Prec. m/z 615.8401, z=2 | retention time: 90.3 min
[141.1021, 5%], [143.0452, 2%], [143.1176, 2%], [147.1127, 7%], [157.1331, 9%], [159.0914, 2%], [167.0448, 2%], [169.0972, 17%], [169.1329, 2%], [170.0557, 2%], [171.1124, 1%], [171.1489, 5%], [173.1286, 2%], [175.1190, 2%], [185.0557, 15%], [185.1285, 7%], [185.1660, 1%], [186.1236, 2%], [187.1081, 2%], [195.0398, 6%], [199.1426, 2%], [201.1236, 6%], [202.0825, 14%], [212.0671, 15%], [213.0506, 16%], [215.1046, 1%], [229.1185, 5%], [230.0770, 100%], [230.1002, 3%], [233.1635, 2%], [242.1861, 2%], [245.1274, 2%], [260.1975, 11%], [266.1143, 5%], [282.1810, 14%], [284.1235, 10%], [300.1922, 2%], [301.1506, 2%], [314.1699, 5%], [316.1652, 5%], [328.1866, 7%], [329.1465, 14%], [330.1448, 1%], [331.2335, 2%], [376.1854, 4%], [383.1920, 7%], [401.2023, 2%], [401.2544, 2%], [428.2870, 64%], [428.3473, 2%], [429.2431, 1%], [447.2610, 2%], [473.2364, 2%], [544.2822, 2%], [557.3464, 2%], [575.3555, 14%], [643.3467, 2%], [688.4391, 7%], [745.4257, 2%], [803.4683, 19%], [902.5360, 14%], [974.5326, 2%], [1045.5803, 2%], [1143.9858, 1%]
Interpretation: DNVVDIFPALK, probability 99%
Chemical formula: C57H91N13O17
Monoisotopic mass: 1229.6656 Da
Mass error: +0.0 ppm
Intensity explained: 81%
Cleavages seen: 9 of 10
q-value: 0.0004
Protein: Steroid 17-alpha-hydroxylase/17,20 lyase (CYP17A1, Q95328)
Observed mass: 1229.666 Da
Ions assigned: internal-PA-28 (141.10) | y(1) (147.11) | internal-AL-28 (157.13) | internal-PA (169.10) | internal-VV-28 (171.15) | internal-AL (185.13) | internal-VD-28 (187.11) | internal-VV (199.14) | internal-DI-28 (201.12) | a(2) (202.08) | b(2)-18 (212.07) | b(2)-17 (213.05) | internal-VD (215.10) | internal-DI (229.12) | b(2) (230.08) | y(2)-18 (242.19) | internal-FP (245.13) | y(2) (260.20) | internal-PAL (282.18) | a(3) (301.15) | internal-VVD (314.17) | internal-FPA (316.17) | internal-VDI (328.19) | b(3) (329.15) | y(3) (331.23) | internal-DIF (376.19) | y(4) (428.29) | internal-DIFP (473.24) | y(5) (575.36) | y(6) (688.44) | y(7) (803.47) | y(8) (902.54)

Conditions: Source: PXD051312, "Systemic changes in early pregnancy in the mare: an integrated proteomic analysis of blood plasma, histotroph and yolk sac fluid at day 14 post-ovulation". Species of origin: Equus caballus. Digested with trypsin. MS2 fragmentation method: HCD.